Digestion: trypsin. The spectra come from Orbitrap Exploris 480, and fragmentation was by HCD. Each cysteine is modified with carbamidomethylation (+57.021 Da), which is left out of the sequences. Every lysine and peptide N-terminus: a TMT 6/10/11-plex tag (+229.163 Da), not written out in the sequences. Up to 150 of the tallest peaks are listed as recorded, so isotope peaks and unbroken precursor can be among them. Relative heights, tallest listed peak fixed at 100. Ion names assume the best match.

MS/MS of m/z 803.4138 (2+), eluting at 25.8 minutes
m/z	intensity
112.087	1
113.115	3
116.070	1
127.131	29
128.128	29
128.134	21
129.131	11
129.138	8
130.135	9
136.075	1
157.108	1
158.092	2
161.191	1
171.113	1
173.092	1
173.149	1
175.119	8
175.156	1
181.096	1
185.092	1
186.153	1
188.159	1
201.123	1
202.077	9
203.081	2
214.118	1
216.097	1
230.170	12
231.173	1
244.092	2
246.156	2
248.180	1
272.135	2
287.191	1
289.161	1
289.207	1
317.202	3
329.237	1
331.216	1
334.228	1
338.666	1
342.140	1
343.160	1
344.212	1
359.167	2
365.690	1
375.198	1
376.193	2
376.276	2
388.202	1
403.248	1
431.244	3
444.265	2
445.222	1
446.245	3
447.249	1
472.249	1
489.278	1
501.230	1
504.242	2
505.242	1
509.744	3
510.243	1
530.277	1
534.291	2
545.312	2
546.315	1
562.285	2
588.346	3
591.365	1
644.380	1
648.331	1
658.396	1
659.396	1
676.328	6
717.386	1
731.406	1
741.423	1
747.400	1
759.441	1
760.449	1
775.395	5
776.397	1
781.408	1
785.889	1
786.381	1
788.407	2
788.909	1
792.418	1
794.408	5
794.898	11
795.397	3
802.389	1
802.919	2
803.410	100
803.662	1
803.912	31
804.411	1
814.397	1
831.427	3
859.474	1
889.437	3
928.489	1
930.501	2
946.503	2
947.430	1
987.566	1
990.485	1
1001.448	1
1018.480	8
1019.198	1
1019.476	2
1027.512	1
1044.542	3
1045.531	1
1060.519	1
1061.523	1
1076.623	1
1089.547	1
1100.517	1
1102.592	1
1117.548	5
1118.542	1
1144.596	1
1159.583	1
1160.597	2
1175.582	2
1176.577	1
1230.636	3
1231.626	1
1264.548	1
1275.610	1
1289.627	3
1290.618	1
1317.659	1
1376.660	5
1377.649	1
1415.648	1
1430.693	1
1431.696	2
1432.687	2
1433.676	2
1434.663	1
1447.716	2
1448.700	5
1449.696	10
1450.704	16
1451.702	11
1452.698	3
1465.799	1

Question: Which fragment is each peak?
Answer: R-NH3 immonium = 112.087, tag reporter = 127.131, tag reporter = 128.128, tag reporter = 128.134, tag reporter = 129.131, tag reporter = 129.138, tag reporter = 130.135, y1-H2O = 157.108, y1-NH3 = 158.092, y1 = 175.119, int IS = 201.123, int NV = 214.118, int NE-CO = 216.097, whole tag = 230.170, whole tag iso1 = 231.173, int NE = 244.092, y2-NH3 = 272.135, y2 = 289.161, a1 = 289.207, b1 = 317.202, int VNE = 343.160, y3-NH3 = 359.167, y3 = 376.193, a2 = 403.248, b2 = 431.244, y4-NH3 = 472.249, y4 = 489.278, a3 = 534.291, b3 = 562.285, y5 = 588.346, a4 = 648.331, b4 = 676.328, y6 = 717.386, a5 = 747.400, b5 = 775.395, b5 iso1 = 776.397, prec-H2O++ = 794.408, prec-NH3++ = 794.898, prec-NH3++ iso1 = 795.397, prec++ = 803.410, prec++ iso1 = 803.912, prec++ iso2 = 804.411, y7-NH3 = 814.397, y7 = 831.427, b6 = 889.437, y8 = 930.501, a7 = 990.485, b7-NH3 = 1001.448, b7 = 1018.480, b7 iso1 = 1019.476, y9-NH3 = 1027.512, y9 = 1044.542, a8 = 1089.547, b8-NH3 = 1100.517, b8 = 1117.548, b8 iso1 = 1118.542, y10 = 1175.582, y10 iso1 = 1176.577, b9 = 1230.636, y11 = 1289.627, b10 = 1317.659, b11 = 1431.696

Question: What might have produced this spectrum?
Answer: SNMNVNEVISNR
Confidence: almost certain, 99%

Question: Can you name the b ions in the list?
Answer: b1, b2, b3, b4, b5, b6, b7, b8, b9, b10 and b11.

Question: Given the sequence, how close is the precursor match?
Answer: The m/z calculates to 803.4144, so the error is -0.8 ppm.

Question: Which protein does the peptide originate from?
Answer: Fumarate hydratase class II (fumC, A0A411DP64, Chryseobacterium indologenes), residues 102 to 113.

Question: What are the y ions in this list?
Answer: y1, y2, y3, y4, y5, y6, y7, y8, y9, y10 and y11.